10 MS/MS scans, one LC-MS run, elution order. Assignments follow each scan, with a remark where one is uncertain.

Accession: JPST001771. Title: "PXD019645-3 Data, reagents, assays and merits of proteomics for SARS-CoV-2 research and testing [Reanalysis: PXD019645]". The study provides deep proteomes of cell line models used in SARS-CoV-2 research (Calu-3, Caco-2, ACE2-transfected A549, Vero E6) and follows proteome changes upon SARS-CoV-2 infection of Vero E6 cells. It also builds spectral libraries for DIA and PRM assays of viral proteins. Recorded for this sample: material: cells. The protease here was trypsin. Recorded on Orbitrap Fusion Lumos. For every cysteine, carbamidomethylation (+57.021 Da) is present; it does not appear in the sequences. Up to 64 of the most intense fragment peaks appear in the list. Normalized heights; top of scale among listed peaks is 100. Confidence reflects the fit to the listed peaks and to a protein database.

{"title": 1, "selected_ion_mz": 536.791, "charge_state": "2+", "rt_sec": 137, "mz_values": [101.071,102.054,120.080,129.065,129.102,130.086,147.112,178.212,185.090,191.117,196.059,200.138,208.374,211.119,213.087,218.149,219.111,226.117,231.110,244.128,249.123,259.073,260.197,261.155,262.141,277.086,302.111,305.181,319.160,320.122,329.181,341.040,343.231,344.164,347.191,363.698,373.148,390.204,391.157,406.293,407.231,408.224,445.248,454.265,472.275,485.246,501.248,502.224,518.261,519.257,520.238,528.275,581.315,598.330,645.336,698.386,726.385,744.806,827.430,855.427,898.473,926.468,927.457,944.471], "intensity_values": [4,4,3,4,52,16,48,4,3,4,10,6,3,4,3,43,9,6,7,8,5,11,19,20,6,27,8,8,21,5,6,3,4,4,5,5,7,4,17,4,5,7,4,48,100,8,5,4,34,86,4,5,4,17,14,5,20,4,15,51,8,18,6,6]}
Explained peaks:
101.071: imm(Q)
102.054: imm(E)
129.102: y_1-H2O
130.086: y_1-NH3
147.112: y_1
200.138: y_2-H2O
211.119: b_2-NH3
218.149: y_2
329.181: y_3-H2O
347.191: y_3
363.698: b_6²⁺
485.246: b_4
528.275: p-NH3²⁺
598.330: b_5
726.385: b_6
827.430: y_7-H2O
855.427: b_7
898.473: a_8
926.468: b_8
Candidate: ARQELQEAK (fairly confident, 85%)
Mods: none
Formula: C44H77N15O16
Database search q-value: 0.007

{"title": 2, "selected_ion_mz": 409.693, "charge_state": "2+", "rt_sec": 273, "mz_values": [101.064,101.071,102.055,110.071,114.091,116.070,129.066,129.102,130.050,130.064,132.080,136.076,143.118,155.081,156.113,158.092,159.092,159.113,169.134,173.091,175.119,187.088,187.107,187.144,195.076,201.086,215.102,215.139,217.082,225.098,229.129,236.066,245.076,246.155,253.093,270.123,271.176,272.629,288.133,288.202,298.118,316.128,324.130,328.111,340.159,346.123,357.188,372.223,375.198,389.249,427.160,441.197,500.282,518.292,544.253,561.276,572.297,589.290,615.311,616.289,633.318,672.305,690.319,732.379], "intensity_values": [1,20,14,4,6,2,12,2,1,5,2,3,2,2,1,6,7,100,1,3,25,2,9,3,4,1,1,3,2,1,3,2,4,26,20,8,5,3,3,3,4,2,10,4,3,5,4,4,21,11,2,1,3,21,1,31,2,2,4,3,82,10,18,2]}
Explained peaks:
101.071: a_2
102.055: imm(E)
129.066: b_2
158.092: y_1-NH3
159.092: imm(W)
175.119: y_1
229.129: y_2-NH3
246.155: y_2
272.629: y_4-NH3²⁺
357.188: y_3-H2O
375.198: y_3
544.253: y_4-NH3
561.276: y_4
672.305: y_5-H2O
690.319: y_5
Candidate: GAEWEAR (fairly confident, 90%)
Mods: none
Formula: C35H51N11O12
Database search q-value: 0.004

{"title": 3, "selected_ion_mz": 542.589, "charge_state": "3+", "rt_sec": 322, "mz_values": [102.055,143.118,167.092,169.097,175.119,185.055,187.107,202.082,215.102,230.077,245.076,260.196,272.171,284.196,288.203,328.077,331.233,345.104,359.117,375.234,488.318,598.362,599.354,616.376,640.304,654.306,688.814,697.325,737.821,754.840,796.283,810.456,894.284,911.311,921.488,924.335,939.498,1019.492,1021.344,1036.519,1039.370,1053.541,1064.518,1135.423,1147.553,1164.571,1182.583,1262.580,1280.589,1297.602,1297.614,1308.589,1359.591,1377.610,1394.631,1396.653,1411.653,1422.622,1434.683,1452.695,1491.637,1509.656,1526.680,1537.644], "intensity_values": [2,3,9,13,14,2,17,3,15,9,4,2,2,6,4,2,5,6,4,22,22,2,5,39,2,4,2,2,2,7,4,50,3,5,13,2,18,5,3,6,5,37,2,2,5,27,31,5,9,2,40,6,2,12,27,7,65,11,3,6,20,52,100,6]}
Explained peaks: none
Candidate: no peptide assigned

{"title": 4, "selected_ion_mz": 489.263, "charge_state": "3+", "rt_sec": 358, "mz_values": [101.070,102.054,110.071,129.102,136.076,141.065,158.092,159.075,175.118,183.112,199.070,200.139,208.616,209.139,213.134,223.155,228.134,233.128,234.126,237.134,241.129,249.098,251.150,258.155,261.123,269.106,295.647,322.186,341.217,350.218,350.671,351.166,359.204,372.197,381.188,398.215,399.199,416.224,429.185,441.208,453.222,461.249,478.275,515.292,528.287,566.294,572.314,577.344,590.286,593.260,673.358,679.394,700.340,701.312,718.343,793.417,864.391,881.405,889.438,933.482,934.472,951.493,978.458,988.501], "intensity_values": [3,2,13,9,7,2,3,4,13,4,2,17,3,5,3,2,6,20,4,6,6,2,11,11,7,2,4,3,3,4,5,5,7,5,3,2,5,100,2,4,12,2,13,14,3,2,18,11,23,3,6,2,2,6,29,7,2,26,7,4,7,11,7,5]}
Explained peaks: none
Candidate: no peptide assigned

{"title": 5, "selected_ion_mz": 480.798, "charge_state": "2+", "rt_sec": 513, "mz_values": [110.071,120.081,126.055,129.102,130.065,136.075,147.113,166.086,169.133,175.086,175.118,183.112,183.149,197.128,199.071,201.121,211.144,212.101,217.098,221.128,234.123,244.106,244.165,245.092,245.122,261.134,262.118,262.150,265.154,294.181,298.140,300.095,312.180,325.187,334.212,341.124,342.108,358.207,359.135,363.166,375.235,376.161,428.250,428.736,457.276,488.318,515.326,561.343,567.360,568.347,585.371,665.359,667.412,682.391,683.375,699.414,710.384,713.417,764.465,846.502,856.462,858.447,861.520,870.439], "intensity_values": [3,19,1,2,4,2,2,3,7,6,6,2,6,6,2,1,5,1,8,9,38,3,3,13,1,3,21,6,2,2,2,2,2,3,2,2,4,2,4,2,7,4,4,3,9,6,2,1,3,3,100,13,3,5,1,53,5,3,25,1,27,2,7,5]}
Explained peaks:
129.102: y_1-H2O
147.113: y_1
169.133: a_2
197.128: b_2
294.181: b_3
334.212: y_7²⁺
457.276: y_5
667.412: y_7
764.465: y_8
861.520: y_9
Candidate: VPPPIPGVGK (leaning, 65%)

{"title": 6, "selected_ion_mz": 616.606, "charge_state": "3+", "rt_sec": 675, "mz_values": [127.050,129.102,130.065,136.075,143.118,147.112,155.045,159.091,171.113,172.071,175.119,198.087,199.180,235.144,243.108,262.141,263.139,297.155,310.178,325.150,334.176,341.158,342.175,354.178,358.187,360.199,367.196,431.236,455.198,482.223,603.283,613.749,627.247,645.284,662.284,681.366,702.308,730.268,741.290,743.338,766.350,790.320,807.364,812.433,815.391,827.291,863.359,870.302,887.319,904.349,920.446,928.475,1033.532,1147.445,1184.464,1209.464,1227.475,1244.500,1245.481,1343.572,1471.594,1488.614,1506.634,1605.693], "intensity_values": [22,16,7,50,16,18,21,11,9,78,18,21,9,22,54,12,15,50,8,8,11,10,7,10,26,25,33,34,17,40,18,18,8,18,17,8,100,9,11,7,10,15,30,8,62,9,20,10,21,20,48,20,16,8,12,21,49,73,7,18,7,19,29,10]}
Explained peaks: none
Candidate: none found

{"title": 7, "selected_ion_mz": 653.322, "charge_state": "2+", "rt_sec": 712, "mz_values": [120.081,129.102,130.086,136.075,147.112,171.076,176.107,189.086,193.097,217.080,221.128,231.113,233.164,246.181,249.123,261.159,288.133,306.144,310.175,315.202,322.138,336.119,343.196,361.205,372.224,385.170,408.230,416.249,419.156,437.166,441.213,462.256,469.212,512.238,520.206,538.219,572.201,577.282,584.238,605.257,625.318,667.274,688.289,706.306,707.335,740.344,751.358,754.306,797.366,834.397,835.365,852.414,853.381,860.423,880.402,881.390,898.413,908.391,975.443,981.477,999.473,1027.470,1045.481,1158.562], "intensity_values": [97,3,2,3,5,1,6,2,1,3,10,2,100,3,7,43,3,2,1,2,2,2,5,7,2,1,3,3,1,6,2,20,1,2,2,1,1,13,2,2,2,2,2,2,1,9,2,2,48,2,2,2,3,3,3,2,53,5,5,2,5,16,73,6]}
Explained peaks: none
Candidate: not identified

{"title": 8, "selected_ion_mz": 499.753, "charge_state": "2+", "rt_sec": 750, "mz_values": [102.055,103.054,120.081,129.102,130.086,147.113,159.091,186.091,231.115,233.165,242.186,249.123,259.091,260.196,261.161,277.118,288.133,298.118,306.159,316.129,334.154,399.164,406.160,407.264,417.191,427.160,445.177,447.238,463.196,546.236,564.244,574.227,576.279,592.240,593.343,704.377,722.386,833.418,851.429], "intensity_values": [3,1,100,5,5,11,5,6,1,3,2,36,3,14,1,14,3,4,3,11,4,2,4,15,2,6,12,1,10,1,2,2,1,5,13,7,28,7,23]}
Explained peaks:
102.055: imm(E)
120.081: imm(F)
129.102: y_1-H2O
130.086: y_1-NH3
147.113: y_1
233.165: internal FL-CO
242.186: y_2-H2O
249.123: internal EF-CO
260.196: y_2
261.161: internal FL
277.118: internal EF
407.264: y_3
463.196: b_4
564.244: a_5
574.227: b_5-H2O
592.240: b_5
Candidate: SCKSEFLK (leaning, 70%)

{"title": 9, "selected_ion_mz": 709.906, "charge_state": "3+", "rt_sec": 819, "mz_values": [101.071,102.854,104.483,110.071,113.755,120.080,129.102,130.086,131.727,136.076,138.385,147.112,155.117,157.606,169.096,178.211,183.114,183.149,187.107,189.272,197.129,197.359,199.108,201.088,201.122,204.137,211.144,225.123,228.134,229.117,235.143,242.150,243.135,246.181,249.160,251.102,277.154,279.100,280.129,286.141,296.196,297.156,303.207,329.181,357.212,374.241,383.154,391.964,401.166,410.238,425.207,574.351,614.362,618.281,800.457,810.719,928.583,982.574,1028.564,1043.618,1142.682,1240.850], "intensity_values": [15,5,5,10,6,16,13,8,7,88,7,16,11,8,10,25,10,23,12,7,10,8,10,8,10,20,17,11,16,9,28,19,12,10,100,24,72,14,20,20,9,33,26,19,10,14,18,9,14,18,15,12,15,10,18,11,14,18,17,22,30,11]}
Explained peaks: none
Candidate: unknown

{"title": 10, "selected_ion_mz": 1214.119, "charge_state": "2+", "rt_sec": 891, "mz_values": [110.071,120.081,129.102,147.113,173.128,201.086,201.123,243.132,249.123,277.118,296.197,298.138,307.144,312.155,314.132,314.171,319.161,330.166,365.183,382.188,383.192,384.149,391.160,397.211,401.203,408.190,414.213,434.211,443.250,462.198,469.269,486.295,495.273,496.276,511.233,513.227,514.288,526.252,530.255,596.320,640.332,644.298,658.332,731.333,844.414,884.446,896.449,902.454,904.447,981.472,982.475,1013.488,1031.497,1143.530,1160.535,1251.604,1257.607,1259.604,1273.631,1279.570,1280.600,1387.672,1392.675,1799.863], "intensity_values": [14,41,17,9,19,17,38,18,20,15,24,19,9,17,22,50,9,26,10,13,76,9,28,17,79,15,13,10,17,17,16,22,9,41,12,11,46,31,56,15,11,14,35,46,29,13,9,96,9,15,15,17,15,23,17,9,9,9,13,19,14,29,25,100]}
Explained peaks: none
Candidate: unknown